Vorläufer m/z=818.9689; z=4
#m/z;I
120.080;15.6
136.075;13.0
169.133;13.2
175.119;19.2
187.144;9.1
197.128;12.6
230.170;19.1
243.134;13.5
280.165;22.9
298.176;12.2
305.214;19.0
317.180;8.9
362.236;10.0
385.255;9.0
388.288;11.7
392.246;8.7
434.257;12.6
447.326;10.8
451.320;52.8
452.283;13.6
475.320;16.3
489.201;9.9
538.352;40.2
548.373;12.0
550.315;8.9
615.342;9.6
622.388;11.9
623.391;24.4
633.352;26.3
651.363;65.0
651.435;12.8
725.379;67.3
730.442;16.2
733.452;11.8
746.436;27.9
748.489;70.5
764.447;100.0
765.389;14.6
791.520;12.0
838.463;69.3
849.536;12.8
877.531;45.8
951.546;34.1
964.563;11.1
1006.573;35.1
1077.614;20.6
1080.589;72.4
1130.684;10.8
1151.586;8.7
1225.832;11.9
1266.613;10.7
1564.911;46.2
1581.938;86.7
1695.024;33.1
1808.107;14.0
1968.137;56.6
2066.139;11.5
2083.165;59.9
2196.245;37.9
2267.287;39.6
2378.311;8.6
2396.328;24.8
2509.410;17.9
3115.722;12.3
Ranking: {"(tmtpro)-SGTTLLEALDC(cam)ILPPTRPTDK(tmtpro)PLR": 0.99}
Modifications: a TMTpro tag on the N-terminus, carbamidomethylation on C11 and a TMTpro tag on K21
Intensity explained: 52%
Cleavages seen: 15 of 23
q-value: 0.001
Protein: Elongation factor 1-alpha 1 (Eef1a1, P10126)
Position in protein: 224-247
Taxon: Mus musculus
Neutral mass: 3271.846 Da
Peptide ends: one end was not made by the enzyme
Fragment matches: 175.119 -> y1+; 243.134 -> int. LE; 305.214 -> whole tag; 385.255 -> y3+; 392.246 -> b1+; 550.315 -> b3+; 633.352 -> b4-H2O+; 651.363 -> b4+; 746.436 -> b5-H2O+; 764.447 -> b5+; 849.536 -> a6+; 877.531 -> b6+; 1006.573 -> b7+; 1077.614 -> b8+; 1130.684 -> y7+; 1564.911 -> y11-NH3+; 1581.938 -> y11+; 1695.024 -> y12+; 1808.107 -> y13+; 1968.137 -> y14+; 2066.139 -> y15-NH3+; 2083.165 -> y15+; 2196.245 -> y16+; 2267.287 -> y17+; 2378.311 -> y18-H2O+; 2396.328 -> y18+; 2509.410 -> y19+

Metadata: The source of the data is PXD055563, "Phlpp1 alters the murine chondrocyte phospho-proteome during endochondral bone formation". Organism: Mus musculus. Recorded for this sample: material: chondrocytes; extract: total protein (unenriched); fraction: 07. Cleavage enzyme: trypsin. What were the spectra measured on? Orbitrap Fusion Lumos.